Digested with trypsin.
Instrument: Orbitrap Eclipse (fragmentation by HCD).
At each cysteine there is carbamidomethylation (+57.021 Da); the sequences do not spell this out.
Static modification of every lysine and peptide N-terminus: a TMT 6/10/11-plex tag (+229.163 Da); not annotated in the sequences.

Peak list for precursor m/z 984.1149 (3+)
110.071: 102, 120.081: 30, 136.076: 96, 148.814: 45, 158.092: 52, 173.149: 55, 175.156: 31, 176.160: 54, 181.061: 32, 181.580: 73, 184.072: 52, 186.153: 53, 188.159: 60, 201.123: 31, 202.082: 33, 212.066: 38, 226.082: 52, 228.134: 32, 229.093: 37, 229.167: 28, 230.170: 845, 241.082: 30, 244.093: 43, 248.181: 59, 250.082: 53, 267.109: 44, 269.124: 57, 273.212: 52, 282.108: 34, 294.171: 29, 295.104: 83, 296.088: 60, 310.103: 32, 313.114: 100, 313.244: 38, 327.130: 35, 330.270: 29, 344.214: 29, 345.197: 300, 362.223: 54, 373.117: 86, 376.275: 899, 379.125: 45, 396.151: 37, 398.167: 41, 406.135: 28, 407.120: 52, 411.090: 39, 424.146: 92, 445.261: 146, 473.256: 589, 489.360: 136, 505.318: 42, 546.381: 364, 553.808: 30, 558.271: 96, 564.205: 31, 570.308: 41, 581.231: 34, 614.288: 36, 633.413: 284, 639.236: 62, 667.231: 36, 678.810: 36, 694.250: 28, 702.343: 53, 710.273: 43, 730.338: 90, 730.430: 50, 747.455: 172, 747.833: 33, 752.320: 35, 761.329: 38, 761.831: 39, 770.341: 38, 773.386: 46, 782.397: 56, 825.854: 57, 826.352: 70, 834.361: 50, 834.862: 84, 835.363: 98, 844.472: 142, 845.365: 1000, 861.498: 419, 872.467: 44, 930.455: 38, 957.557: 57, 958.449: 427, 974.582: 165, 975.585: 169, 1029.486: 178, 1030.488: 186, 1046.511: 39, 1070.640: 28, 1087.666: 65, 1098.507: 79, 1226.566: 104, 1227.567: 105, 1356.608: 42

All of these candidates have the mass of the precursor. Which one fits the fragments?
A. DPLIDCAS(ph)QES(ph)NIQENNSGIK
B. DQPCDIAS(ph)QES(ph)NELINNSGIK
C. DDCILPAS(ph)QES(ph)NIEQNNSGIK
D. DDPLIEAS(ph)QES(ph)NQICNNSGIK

Pick B, DQPCDIAS(ph)QES(ph)NELINNSGIK.

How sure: near certain
Peak assignments: 184.07 internal-NS-H2O; 202.08 internal-NS; 226.08 internal-NE-H2O; 228.13 internal-IN; 229.09 internal-NN; 230.17 cleaved tag; 244.09 internal-NE; 345.20 b1; 373.12 internal-PCD; 376.28 y1; 411.09 internal-ES(ph)N; 445.26 a2; 473.26 b2; 489.36 y2; 546.38 y3; 570.31 b3; 633.41 y4; 702.34 a4; 730.34 b4; 730.43 y5-NH3; 747.46 y5; 844.47 y6-NH3; 845.37 b5; 861.50 y6; 930.46 a6; 957.56 y7-NH3; 958.45 b6; 974.58 y7; 975.59 y7 M+1; 1029.49 b7; 1030.49 b7 M+1; 1070.64 y8-NH3; 1087.67 y8; 1098.51 b8-H3PO4; 1226.57 b9-H3PO4; 1227.57 b9-H3PO4 M+1